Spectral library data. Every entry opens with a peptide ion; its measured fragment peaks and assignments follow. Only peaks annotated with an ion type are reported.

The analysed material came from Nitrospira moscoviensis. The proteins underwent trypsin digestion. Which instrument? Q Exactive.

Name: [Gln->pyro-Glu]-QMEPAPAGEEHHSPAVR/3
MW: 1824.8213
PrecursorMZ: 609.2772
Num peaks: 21
175.118 29 y1
215.084 11 a2
226.116 8 int. PAG
243.078 13 b2
333.685 6 y6++
355.160 8 int. PAGE
372.120 6 b3
402.213 9 y7++
442.275 31 y4
469.172 9 b4
529.305 38 y5
559.767 24 y10++
595.285 24 y11++
621.259 11 int. PAGEEH
634.805 18 y12-H2O++
643.812 100 y12++
666.364 34 y6
679.330 15 y13++
727.855 11 y14++
803.417 16 y7
1118.525 8 y10
Certainty: very strong, 99%

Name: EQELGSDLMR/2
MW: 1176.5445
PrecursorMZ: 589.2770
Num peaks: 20
84.045 35 imm(E-H2O)
86.097 46 imm(L/I)
88.039 11 imm(D)
102.055 47 a1
104.053 7 imm(M)
175.118 37 y1
240.096 100 b2-H2O
241.079 20 b2-NH3
258.108 20 b2
289.129 6 y2-NH3
306.158 10 y2
369.139 45 b3-H2O
387.150 6 b3
419.241 32 y3
534.268 13 y4
621.296 27 y5
660.303 8 y6-H2O
678.320 98 y6
791.404 42 y7
920.440 31 y8
Certainty: very strong, 99%

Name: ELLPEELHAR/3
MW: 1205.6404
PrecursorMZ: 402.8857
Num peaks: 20
84.045 37 imm(E-H2O)
86.097 100 imm(L/I)
102.055 23 a1
110.071 6 imm(H)
112.087 7 imm(R-NH3)
158.091 5 y1-NH3
175.118 31 y1
192.111 4 y3++
215.137 22 a2
225.123 4 b2-H2O
243.134 9 b2
246.155 19 y2
284.483 10 y7+++
356.144 9 int. PEE
368.688 7 y6-H2O++
383.214 16 y3
426.219 31 y7++
496.296 13 y4
625.339 28 y5
754.382 30 y6
Certainty: very strong, 99%

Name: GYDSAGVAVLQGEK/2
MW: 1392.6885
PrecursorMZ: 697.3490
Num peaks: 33
129.102 17 y1-H2O
130.086 6 y1-NH3
136.075 59 imm(Y)
143.117 4 int. VA-CO
147.112 14 y1
159.076 5 int. SA
171.112 4 int. VA
185.055 4 int. DS-H2O
193.096 100 a2
203.065 11 int. DS
216.096 6 int. SAG
221.091 34 b2
228.132 13 int. AGV
242.148 11 int. LQ
279.096 9 int. YD
315.128 5 int. QGE
315.161 5 y3-H2O
327.201 9 int. GVAV
331.123 10 int. DSAG
333.175 23 y3
336.117 16 b3
341.216 6 int. VLQ
428.208 5 int. LQGE
443.225 12 y4-H2O
444.208 13 y4-NH3
461.234 15 y4
574.317 32 y5
632.264 4 b7-H2O
673.384 15 y6
744.421 43 y7
843.487 5 y8
900.511 31 y9
971.539 11 y10
Certainty: very strong, 99%

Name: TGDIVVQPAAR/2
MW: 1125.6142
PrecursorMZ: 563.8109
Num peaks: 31
84.045 2 imm(Q-NH3)
86.097 25 imm(L/I)
101.071 3 imm(Q)
131.081 7 a2
159.076 19 b2
169.096 3 int. PA
171.148 2 int. VV-CO
175.118 15 y1
185.164 6 int. IV-CO
199.143 3 int. VV
213.158 6 int. IV
228.133 4 int. VQ
240.133 5 int. PAA
256.092 5 b3-H2O
274.102 100 b3
286.138 5 int. GDI
328.185 2 int. DIV
359.190 21 a4
387.185 13 b4
397.217 13 y4-NH3
414.244 36 y4
458.259 4 a5
468.242 2 b5-H2O
486.254 6 b5
525.277 8 y5-NH3
542.301 22 y5
641.370 65 y6
723.414 2 y7-NH3
740.437 63 y7
853.521 10 y8
968.545 5 y9
Certainty: very strong, 99%

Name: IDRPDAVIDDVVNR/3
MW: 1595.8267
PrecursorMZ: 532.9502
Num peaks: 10
175.119 86 y1
201.122 25 a2
388.229 55 y3
487.297 39 y4
597.295 51 b5
602.323 32 y5
668.330 88 b6
717.347 100 y6
739.407 22 a7
767.400 96 b7
Certainty: strong, 90%